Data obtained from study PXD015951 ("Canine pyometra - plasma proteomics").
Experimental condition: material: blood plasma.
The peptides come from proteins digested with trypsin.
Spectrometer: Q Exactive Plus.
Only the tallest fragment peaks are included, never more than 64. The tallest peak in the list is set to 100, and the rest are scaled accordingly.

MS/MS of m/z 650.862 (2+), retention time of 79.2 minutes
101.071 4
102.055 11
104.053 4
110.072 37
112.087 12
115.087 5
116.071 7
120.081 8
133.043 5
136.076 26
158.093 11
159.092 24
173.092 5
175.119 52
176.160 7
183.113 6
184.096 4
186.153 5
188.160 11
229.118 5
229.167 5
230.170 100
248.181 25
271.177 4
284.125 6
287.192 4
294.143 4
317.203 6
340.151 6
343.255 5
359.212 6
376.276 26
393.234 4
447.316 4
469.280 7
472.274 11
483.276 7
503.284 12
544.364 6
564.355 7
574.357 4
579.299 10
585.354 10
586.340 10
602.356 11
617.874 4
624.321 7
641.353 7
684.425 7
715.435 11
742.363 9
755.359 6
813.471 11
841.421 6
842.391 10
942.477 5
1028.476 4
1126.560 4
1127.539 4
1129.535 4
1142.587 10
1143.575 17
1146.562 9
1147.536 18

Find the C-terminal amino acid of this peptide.
R, arginine.

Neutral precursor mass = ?
By the relation M = (m/z − 1.00728) × 2, M is 1299.709 Da.

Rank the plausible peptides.
[TMT6plex]-GYEYVTALR
P(correct): 99%

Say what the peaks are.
{"y1": 175.12, "b1": 287.19, "b3": 579.30, "b4": 742.36, "b6": 942.48, "y1-NH3": 158.09, "y2-NH3": 271.18, "imm E": 102.06, "imm R-NH3": 112.09, "imm Y": 136.08, "whole tag": 230.17}

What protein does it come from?
Serotransferrin (INHCA, A0A8C0TKF4), residues 389 to 397; the same sequence is also encoded elsewhere (other genes: 1).

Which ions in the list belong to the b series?
b1, b3, b4 and b6.

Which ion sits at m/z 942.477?
At m/z 942.477 the ion is b6, which denotes the first 6 residues (GYEYVT), charge 1+.

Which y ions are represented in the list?
y1.